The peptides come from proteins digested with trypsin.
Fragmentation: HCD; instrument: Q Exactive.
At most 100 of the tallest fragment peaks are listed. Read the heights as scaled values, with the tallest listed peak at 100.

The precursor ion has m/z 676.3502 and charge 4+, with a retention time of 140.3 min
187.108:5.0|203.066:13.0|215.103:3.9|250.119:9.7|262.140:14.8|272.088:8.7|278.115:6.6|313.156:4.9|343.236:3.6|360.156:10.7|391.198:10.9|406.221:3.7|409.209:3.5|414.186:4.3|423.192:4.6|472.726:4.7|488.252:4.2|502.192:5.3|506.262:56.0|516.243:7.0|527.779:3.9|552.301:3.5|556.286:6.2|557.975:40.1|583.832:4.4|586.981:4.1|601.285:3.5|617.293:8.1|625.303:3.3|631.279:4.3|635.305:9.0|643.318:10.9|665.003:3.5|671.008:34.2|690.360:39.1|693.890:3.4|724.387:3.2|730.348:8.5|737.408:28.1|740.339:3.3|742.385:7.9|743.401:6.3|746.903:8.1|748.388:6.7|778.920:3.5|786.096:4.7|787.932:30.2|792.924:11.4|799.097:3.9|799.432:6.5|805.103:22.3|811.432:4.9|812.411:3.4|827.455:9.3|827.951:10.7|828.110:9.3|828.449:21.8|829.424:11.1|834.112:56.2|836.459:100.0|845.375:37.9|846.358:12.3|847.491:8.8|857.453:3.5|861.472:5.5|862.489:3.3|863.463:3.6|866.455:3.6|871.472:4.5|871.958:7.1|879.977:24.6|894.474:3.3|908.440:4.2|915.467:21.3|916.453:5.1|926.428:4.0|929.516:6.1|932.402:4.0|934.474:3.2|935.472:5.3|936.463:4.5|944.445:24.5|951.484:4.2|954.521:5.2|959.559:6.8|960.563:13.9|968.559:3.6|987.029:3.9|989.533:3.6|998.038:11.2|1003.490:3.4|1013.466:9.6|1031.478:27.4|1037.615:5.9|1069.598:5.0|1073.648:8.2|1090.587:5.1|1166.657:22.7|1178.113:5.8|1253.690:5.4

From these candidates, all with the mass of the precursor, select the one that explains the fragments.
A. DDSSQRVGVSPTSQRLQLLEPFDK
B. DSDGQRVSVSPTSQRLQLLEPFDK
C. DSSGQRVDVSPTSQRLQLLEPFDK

The peptide is DSSGQRVDVSPTSQRLQLLEPFDK (C). Totals of matched b and y ions: 21 for A, 23 for B and 29 for C.

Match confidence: very high
Annotation:
187.108: internal-VS
203.066: b2+
215.103: internal-VD
262.140: y2+
272.088: b3-H2O+
360.156: internal-PFD
391.198: y3-H2O+
409.209: y3+
414.186: b8-H2O++
423.192: b8++
472.726: b9++
488.252: y4-H2O+
506.262: y4+
516.243: b10++
557.975: y14+++
586.981: y15+++
617.293: y5-H2O+
631.279: b6+
635.305: y5+
693.890: y11++
730.348: b7+
737.408: y12++
743.401: y19+++
748.388: y6+
778.920: y13-H2O++
786.096: y20+++
787.932: y13++
805.103: y21+++
827.455: y14-H2O++
827.951: y14-NH3++
834.112: y22+++
836.459: y14++
845.375: b8+
861.472: y7+
879.977: y15++
916.453: a9+
926.428: b9-H2O+
929.516: y16++
944.445: b9+
987.029: y17++
989.533: y8+
1013.466: b10-H2O+
1031.478: b10+